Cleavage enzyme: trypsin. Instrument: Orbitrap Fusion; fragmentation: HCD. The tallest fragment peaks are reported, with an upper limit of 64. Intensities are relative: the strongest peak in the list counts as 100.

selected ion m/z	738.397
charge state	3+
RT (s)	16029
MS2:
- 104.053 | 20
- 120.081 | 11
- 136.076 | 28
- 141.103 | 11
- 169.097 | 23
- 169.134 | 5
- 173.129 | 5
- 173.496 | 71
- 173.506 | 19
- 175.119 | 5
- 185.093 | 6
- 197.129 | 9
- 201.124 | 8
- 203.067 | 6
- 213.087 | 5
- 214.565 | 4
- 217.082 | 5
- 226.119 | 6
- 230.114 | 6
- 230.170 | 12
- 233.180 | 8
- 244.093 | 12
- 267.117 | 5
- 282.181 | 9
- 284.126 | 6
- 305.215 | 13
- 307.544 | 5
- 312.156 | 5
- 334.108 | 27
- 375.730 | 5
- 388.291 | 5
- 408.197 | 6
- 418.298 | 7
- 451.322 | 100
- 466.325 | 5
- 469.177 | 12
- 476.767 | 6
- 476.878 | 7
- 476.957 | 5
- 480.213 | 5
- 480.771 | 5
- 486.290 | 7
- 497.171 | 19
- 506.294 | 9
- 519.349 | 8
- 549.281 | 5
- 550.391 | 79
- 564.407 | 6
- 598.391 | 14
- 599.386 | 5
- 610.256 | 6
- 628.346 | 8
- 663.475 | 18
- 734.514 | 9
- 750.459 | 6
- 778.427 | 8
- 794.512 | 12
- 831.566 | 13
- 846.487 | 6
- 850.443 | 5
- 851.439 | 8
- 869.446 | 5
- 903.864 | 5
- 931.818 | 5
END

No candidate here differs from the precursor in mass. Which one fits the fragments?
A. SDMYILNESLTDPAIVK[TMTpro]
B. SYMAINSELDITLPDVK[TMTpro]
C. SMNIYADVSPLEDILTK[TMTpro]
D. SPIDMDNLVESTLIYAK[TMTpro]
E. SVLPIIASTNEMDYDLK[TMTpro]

Choose A, SDMYILNESLTDPAIVK[TMTpro]. The number of matched b and y ions is 9 for A, 2 for B, 1 for C, 2 for D and 2 for E.

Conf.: high
Marked peaks: immonium M = 104.053 | immonium Y = 136.076 | int. PA-CO = 141.103 | int. PA = 169.097 | int. SL-CO = 173.129 | int. DP-CO = 185.093 | int. SL = 201.124 | b2 = 203.067 | int. DP = 213.087 | int. ES = 217.082 | int. NE = 244.093 | int. PAI = 282.181 | int. DPA = 284.126 | cleaved tag = 305.215 | b3 = 334.108 | int. MYI = 408.197 | y1 = 451.322 | a4 = 469.177 | b4 = 497.171 | y2 = 550.391 | b5 = 610.256 | y3 = 663.475 | y4 = 734.514 | y5 = 831.566